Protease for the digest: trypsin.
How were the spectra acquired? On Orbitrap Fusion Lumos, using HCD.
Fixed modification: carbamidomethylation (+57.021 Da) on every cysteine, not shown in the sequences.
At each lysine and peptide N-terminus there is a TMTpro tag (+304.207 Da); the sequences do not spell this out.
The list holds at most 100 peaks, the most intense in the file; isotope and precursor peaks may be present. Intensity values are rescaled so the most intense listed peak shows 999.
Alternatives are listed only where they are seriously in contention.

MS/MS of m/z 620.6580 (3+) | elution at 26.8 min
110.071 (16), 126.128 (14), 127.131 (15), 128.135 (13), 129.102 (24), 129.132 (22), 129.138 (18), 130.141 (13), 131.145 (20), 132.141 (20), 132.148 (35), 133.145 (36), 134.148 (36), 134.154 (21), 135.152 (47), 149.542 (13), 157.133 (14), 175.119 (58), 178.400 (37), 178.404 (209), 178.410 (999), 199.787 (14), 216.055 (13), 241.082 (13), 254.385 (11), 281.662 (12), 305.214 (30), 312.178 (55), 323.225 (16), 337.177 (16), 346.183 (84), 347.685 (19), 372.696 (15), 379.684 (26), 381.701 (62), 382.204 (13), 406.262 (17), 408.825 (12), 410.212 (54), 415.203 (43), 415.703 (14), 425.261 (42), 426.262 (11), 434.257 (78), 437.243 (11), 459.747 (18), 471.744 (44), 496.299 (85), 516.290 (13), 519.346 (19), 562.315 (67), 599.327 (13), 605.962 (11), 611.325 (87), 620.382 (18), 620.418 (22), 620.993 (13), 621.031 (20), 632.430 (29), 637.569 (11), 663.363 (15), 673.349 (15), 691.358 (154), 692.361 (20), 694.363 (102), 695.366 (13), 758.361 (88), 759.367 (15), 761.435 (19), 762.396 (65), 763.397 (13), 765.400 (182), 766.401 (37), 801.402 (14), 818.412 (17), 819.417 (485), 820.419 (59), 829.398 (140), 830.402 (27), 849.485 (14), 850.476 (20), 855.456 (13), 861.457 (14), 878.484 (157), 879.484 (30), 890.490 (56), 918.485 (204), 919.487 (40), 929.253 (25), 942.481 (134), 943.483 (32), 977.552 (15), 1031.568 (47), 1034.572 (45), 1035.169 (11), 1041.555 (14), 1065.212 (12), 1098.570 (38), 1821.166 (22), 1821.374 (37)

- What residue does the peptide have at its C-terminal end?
  Residue: arginine (R).

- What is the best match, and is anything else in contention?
  EQEAGVLAM[Oxidation]DALHR (confidence 99%)

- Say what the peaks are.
  175.12 y1 | 312.18 y2 | 425.26 y3 | 496.30 y4 | 611.33 y5 | 758.36 y6 | 379.68 y6 2+ | 829.40 y7 | 415.20 y7 2+ | 942.48 y8 | 471.74 y8 2+ | 1041.56 y9 | 1098.57 y10 | 434.26 b1 | 562.32 b2 | 691.36 b3 | 762.40 b4 | 819.42 b5 | 918.49 b6 | 1031.57 b7 | 694.36 y6-CH4SO | 347.69 y6-CH4SO 2+ | 765.40 y7-CH4SO | 878.48 y8-CH4SO | 977.55 y9-CH4SO | 1034.57 y10-CH4SO | 673.35 b3-H2O | 801.40 b5-H2O | 406.26 a1 | 663.36 a3 | 890.49 a6 | 599.33 prec-CH4SO 3+ | 110.07 Imm-H | 305.21 whole tag | 126.13 tag reporter | 127.13 tag reporter | 128.14 tag reporter | 129.13 tag reporter | 129.14 tag reporter | 130.14 tag reporter | 131.15 tag reporter | 132.14 tag reporter | 132.15 tag reporter | 133.15 tag reporter | 134.15 tag reporter | 134.15 tag reporter | 135.15 tag reporter | 415.70 y7 2+ 13C | 426.26 y3 13C | 692.36 b3 13C | 695.37 y6-CH4SO 13C | 759.37 y6 13C | 763.40 b4 13C | 766.40 y7-CH4SO 13C | 820.42 b5 13C | 830.40 y7 13C | 879.48 y8-CH4SO 13C | 919.49 b6 13C | 943.48 y8 13C

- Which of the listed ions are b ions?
  b1, b2, b3, b4, b5, b6 and b7.

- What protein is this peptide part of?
  TATA-binding protein-associated factor 172 (BTAF1, O14981), residues 1481 to 1494.